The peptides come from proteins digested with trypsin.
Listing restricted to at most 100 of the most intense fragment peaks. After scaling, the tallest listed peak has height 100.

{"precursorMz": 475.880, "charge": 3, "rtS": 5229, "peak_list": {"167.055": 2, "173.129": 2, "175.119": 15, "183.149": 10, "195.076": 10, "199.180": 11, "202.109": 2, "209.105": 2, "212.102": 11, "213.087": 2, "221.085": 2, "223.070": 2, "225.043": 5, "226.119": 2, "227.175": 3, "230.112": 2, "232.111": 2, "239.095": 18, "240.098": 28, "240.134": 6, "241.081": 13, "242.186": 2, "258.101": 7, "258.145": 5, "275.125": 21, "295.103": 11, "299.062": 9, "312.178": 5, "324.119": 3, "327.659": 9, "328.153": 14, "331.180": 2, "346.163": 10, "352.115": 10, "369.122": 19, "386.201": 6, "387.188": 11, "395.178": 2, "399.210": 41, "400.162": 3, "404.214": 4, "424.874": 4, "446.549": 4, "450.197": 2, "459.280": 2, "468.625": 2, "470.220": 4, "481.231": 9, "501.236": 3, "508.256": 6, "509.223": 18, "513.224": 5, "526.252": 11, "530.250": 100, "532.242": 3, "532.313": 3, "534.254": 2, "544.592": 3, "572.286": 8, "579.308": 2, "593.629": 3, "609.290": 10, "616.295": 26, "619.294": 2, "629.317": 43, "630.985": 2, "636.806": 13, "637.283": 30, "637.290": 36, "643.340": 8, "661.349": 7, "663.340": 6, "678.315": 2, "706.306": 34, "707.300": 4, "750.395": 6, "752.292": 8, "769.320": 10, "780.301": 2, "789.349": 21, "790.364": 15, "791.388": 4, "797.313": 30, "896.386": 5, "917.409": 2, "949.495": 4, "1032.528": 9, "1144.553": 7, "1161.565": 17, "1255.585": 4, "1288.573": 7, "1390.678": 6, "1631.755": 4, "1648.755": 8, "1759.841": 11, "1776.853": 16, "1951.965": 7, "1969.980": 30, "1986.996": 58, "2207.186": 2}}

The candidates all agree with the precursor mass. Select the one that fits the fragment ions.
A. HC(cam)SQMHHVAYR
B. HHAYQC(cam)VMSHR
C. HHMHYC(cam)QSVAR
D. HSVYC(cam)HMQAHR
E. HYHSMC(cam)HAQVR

The answer is B, HHAYQC(cam)VMSHR.

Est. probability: 99%
Ion assignments:
175.119: y1
275.125: b2
312.178: y2
328.153: b3-18
346.163: b3
395.178: y6(2+)
399.210: y3
481.231: a4
509.223: b4
513.224: y4-17
530.250: y4
609.290: a5
629.317: y5
637.283: b5
769.320: a6
789.349: y6
797.313: b6
896.386: b7
917.409: y7
1288.573: y10